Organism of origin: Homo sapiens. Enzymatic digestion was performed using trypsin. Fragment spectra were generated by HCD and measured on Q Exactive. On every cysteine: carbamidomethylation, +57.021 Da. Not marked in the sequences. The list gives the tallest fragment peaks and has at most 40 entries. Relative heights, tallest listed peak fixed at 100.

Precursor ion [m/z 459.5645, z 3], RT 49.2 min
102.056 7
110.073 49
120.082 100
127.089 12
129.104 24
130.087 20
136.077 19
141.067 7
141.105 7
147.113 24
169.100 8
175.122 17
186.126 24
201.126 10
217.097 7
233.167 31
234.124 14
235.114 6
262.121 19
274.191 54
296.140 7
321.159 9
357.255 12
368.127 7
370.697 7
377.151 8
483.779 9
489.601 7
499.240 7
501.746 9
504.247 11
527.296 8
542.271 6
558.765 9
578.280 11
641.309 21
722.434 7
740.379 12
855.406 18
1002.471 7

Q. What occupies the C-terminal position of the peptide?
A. R = arginine.

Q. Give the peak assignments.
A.
mz,ion
175.12,y_1 +R
274.19,y_2 +V
504.25,y_4 +DD
641.31,y_5 +H
321.16,y_5(2+)
740.38,y_6 +V
370.70,y_6(2+)
855.41,y_7 +D
1002.47,y_8 +F
501.75,y_8(2+)
558.77,y_9(2+) +N
233.17,a_2
262.12,int. FN
368.13,int. HDD
377.15,int. NFD
499.24,int. FDVH
110.07,immonium H
120.08,immonium F

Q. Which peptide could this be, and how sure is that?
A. LFNFDVHDDVR
Estimated probability: 99%

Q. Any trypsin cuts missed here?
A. None.

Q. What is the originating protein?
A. Protein FAM50A (FAM50A, Q14320), residues 279 to 289.

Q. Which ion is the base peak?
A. The signal at m/z 120.082 is annotated immonium F: the immonium ion of phenylalanine.